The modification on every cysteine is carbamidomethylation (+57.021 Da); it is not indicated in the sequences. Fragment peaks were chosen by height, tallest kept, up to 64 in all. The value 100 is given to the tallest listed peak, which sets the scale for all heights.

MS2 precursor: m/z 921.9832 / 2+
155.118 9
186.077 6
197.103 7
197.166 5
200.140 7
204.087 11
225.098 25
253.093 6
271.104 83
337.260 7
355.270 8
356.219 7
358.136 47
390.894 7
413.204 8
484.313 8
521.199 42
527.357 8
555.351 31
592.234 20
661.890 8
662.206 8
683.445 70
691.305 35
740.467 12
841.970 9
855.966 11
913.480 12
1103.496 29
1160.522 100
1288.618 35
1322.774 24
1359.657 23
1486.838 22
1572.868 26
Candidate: KLLEAKGPVTDVAYSHD
ID confidence: very strong, 99%
Other candidates: none found
PTMs: none; Chemical formula: C82H131N21O27; Monoisotopic mass: 1841.9523 Da; Explained intensity: 87%; Cleavages seen: 10 of 16; Measured neutral mass: 1841.952 Da; Stretches of unproven order: K1-L3, P8-D11, H16-D17
Peak annotations:
155.118 9 ?
186.077 6 ?
197.103 7 internal SH-CO
197.166 5 ?
200.140 7 internal AK
204.087 11 ?
225.098 25 internal SH
253.093 6 y2-H2O
271.104 83 y2
337.260 7 b3-H2O
355.270 8 b3
356.219 7 internal LLE
358.136 47 y3
390.894 7 ?
413.204 8 internal PVTD
484.313 8 b4
521.199 42 y4
527.357 8 a5
555.351 31 b5
592.234 20 y5
661.890 8 b13++
662.206 8 ?
683.445 70 b6
691.305 35 y6
740.467 12 b7
841.970 9 ?
855.966 11 ?
913.480 12 ?
1103.496 29 y10
1160.522 100 y11
1288.618 35 y12
1322.774 24 b13
1359.657 23 y13
1486.838 22 ?
1572.868 26 b15

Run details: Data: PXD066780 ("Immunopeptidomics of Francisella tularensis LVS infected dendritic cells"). The peptides went into the measurement without being digested by a protease. The measurements were made on Q Exactive.